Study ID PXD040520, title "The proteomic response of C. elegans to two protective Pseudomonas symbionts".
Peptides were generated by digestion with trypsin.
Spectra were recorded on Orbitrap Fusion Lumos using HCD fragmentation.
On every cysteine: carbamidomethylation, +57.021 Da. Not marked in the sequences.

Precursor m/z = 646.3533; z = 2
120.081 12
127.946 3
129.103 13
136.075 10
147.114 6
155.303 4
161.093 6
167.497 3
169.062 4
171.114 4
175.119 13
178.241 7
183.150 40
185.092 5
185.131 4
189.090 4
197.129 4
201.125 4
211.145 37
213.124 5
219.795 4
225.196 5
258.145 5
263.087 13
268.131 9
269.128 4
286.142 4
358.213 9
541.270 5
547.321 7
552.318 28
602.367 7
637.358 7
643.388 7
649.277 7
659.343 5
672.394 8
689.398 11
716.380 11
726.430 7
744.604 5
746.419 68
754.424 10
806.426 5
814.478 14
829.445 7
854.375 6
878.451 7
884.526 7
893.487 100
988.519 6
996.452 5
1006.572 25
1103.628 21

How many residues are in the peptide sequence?
The peptide has 12 residues.

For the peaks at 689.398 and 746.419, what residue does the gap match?
The residue mass of glycine (G) is 57.021, which matches the gap of 57.021.

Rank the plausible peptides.
STPLFGSSLLNR (prob. 99%)

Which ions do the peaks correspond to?
m/z 120.081: imm F
m/z 161.093: a2
m/z 175.119: y1
m/z 183.150: PL-CO internal
m/z 189.090: b2
m/z 201.125: SL internal
m/z 211.145: PL internal
m/z 258.145: a3
m/z 268.131: b3-H2O
m/z 286.142: b3
m/z 358.213: PLF internal
m/z 552.318: y10²⁺
m/z 602.367: y5
m/z 637.358: p-H2O²⁺
m/z 689.398: y6
m/z 746.419: y7
m/z 893.487: y8
m/z 1006.572: y9
m/z 1103.628: y10

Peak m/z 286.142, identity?
The peak at m/z 286.142 is assigned to b3, which represents the first 3 residues (STP), charge 1+.

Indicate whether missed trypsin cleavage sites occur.
Missed cleavages: none.

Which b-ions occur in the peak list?
b2 and b3.

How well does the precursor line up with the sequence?
The m/z calculates to 646.3539, so the error is -0.9 ppm.